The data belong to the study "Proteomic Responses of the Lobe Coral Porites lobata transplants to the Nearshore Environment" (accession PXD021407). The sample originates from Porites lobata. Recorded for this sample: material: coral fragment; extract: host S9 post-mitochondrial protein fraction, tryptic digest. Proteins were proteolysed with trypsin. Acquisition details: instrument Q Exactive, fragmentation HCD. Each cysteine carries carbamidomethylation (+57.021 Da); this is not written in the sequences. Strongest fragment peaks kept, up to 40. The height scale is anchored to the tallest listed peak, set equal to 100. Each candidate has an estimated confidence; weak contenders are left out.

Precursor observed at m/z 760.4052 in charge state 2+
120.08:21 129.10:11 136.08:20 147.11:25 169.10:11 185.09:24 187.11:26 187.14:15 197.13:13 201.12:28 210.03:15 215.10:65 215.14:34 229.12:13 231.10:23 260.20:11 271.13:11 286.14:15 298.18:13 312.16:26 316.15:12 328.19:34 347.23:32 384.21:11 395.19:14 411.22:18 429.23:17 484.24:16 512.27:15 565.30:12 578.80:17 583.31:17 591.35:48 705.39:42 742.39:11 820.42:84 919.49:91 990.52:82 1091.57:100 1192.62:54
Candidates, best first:
1. VDLTTAVDNPFSLK	very high, 99%
Formula: C68H110N16O23
Calculated mass: 1518.7930 Da
Bond coverage: 11 of 13
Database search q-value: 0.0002
Source protein: 3-hydroxyanthranilate 3,4-dioxygenase (PLOB_00029329, A0ABN8NUX0)
Species: Porites lobata
Precursor neutral mass: 1518.796 Da
Residues whose order the peaks leave open: V1-D2, P10-F11
Ion assignments:
y1: 147.11
y2: 260.20
y3: 347.23
y5: 591.35
y6: 705.39
y7: 820.42
y8: 919.49
y9: 990.52
y10: 1091.57
y11: 1192.62
b2: 215.10
b3: 328.19
b4: 429.23
y1-18: 129.10
b4-18: 411.22
b5-18: 512.27
b6-18: 583.31
a2: 187.11
int. LT-28: 187.14
int. LT-18: 197.13
int. SL: 201.12
int. LT: 215.14
int. DL: 229.12
int. AVD: 286.14
immonium F: 120.08